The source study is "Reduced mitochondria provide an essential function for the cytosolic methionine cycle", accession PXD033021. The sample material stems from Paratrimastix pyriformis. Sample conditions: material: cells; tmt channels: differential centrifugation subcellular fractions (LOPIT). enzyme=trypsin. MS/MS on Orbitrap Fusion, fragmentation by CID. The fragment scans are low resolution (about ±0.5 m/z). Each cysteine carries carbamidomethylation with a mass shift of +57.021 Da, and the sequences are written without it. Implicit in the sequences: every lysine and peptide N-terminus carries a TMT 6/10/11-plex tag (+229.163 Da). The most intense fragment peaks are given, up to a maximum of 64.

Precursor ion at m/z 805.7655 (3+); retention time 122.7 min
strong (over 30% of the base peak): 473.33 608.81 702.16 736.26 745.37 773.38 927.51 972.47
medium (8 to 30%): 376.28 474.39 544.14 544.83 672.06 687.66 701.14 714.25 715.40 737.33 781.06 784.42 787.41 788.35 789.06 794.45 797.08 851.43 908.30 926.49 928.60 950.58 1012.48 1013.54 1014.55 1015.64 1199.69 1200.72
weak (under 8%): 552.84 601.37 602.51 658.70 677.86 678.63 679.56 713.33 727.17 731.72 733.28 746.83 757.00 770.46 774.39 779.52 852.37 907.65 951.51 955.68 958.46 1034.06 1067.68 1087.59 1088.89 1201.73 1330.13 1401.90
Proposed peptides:
  MLLAEYHQ(deam)WSPDLQPK	0.85
  MLLAEYHQWSPDLQ(deam)PK	0.10
Too few site-determining ions to place the modification firmly.
Mods: deamidation on Q8; Molecular formula: C106[13C]8H173N23[15N]2O30S; Precursor error: +1.5 ppm; Intensity explained: 50%; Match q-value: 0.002; Precursor neutral mass: 2414.275 Da; Stretches of unproven order: M1-E5, P11-D12
Annotated peaks (first sequence):
376.28	y1
473.33	y2
601.37	y3
608.81	b8++
702.16	b9++
733.28	y10++
745.37	b10++
787.41	b5
788.35	b5 isotope
851.43	b12++
908.30	b13++
926.49	y6
950.58	b6
951.51	b6 isotope
972.47	b14++
1013.54	y7
1087.59	b7
1199.69	y8